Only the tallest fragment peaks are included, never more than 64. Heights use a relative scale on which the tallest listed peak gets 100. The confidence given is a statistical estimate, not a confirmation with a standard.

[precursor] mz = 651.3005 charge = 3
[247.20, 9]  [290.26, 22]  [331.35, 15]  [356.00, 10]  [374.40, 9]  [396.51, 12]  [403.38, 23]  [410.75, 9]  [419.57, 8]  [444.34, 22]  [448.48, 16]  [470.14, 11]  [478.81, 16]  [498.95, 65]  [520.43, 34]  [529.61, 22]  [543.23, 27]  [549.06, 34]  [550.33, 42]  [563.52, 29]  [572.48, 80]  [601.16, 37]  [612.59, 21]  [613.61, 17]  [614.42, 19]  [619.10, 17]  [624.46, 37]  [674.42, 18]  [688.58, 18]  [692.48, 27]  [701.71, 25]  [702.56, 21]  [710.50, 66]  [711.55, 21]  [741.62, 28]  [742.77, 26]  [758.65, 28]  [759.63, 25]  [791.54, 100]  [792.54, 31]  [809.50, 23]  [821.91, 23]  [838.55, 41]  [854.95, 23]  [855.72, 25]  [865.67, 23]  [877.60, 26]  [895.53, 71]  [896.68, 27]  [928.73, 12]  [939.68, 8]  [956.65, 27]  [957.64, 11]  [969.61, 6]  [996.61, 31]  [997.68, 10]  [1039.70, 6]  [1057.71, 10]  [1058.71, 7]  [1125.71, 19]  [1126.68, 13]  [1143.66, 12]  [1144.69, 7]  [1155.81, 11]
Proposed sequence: FSE[+57.0215]STTVFTGQC[+57.0215]FIDR
Est. probability: 45%
Could also be: [+57.0215]-FSESTTVFTGQC[+57.0215]FIDR (20%); another sequence or form (35%)
Measured neutral mass: 1950.880 Da
Matched peaks, assuming the first:
290.26: y(2)
403.38: y(3)
550.33: y(4)
710.50: y(5)
838.55: y(6)
895.53: y(7)
448.48: y(7)^2+
996.61: y(8)
498.95: y(8)^2+
1143.66: y(9)
572.48: y(9)^2+
809.50: b(7)
956.65: b(8)
478.81: b(8)^2+
1057.71: b(9)
529.61: b(9)^2+
1125.71: y(9)-18
563.52: y(9)-18^2+
791.54: b(7)-18
1039.70: b(9)-18
520.43: b(9)-18^2+
549.06: b(10)-18^2+
356.00: y(5)^2+ or b(6)^2+
692.48: y(5)-18 or b(6)-18
711.55: y(5) M+1
792.54: b(7)-18 M+1
896.68: y(7) M+1
957.64: b(8) M+1
997.68: y(8) M+1
1058.71: b(9) M+1
1126.68: y(9)-18 M+1
1144.69: y(9) M+1

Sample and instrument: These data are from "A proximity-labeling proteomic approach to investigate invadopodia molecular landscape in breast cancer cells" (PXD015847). The material is from Homo sapiens. Recorded for this sample: strain: MDA-MB-231; material: cells; extract: avidin pulldown of biotinylated proteins. The proteins underwent trypsin digestion. The spectra were recorded on LTQ Orbitrap Velos. Low-resolution MS/MS; allow 0.5 m/z on fragment masses.